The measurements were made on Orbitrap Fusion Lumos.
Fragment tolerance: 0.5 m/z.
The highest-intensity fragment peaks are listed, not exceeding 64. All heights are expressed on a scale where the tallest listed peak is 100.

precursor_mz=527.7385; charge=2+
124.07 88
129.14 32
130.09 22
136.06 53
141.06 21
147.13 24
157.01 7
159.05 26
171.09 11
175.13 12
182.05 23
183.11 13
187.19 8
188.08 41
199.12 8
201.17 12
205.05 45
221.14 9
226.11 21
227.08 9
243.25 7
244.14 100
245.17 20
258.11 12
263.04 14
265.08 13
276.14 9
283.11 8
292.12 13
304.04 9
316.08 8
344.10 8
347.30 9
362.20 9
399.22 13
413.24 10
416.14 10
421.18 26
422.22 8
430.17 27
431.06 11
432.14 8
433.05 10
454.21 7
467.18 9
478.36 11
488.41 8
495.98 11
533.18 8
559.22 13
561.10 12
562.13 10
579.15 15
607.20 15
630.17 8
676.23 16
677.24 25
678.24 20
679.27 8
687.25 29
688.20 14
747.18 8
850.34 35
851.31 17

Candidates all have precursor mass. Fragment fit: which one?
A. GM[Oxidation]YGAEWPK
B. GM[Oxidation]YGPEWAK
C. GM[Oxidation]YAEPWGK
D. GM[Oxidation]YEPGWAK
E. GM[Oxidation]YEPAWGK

A: GM[Oxidation]YGAEWPK. Per candidate, the matched b and y ions number 11 for A, 8 for B, 7 for C, 5 for D and 6 for E.

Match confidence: secure, 99%
Peak annotations:
y1	147.13
y2	244.14
y3	430.17
y4	559.22
y5	630.17
y6	687.25
y6(2+)	344.10
y7	850.34
b2	205.05
y1-H2O	129.14
y2-H2O	226.11
b2-H2O	187.19
b6-H2O	607.20
imm. Y	136.06
imm. W	159.05
y6 isotope	688.20
y7 isotope	851.31